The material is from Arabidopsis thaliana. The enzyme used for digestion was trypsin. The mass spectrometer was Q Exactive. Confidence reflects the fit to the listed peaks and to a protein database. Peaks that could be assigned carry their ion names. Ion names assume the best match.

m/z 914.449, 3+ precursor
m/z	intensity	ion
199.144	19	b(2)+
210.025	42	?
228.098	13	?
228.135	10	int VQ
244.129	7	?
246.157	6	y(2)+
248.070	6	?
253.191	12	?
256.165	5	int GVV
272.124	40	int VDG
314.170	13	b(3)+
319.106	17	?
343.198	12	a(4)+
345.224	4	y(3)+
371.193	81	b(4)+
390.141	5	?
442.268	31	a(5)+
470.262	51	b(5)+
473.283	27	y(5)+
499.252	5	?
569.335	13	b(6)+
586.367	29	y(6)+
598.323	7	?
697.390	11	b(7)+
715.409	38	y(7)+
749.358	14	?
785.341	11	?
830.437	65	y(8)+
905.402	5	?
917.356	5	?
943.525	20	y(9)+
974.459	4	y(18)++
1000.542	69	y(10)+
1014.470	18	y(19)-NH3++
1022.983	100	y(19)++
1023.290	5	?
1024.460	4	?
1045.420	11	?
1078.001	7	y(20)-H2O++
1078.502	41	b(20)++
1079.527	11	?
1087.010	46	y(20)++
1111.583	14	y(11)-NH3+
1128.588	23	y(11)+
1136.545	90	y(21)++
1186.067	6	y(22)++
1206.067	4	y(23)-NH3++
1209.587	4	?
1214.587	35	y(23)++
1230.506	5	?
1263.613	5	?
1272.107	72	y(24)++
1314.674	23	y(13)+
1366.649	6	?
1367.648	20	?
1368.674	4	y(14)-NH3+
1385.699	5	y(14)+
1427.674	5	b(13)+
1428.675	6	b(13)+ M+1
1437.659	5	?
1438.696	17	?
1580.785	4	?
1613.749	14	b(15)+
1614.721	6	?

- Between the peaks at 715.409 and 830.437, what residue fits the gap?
  Delta = 115.028; match: aspartate (D) (residue mass 115.027).

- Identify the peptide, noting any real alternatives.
  VVDGVVQPC(+57.02)RDMAGEQGIDELGAVAR
Reliability: confident, 99%

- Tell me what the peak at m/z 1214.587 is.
  Peak at m/z 1214.587, assigned y(23)++: the last 23 residues (GVVQPCRDMAGEQGIDELGAVAR), charge 2+.

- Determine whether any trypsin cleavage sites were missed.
  Missed cleavages: 1; C-terminal to R10.